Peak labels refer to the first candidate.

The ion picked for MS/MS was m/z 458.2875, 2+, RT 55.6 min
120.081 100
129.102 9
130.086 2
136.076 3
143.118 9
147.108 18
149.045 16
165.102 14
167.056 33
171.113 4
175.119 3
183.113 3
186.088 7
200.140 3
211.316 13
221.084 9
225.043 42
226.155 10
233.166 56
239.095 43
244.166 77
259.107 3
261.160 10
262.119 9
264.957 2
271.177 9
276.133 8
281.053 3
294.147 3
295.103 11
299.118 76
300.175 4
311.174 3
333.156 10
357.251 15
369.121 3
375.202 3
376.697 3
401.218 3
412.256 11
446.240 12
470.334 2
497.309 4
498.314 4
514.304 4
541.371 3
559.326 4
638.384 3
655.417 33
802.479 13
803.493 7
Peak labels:
- 120.081: F immonium
- 129.102: y1-H2O
- 130.086: y1-NH3
- 186.088: NA internal
- 226.155: y2-H2O
- 233.166: a2
- 244.166: y2
- 261.160: b2
- 262.119: FN internal
- 333.156: FNA internal
- 357.251: y3
- 375.202: b3
- 412.256: NALL internal
- 446.240: b4
- 470.334: y4
- 541.371: y5
- 559.326: b5
- 638.384: y6-NH3
- 655.417: y6
- 802.479: y7
Sequence: LFNALLPK
Probability correct: 99%
Chemical formula: C45H74N10O10 | Calculated mass: 914.5589 Da | Mass error: +1.6 ppm | Explained intensity: 52% | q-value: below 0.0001 | Precursor neutral mass: 914.560 Da

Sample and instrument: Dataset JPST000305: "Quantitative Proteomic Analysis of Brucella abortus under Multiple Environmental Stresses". Material from Brucella abortus was analysed. Sample conditions: strain: 104-M; material: cells. Digest: trypsin. Measured on Q Exactive.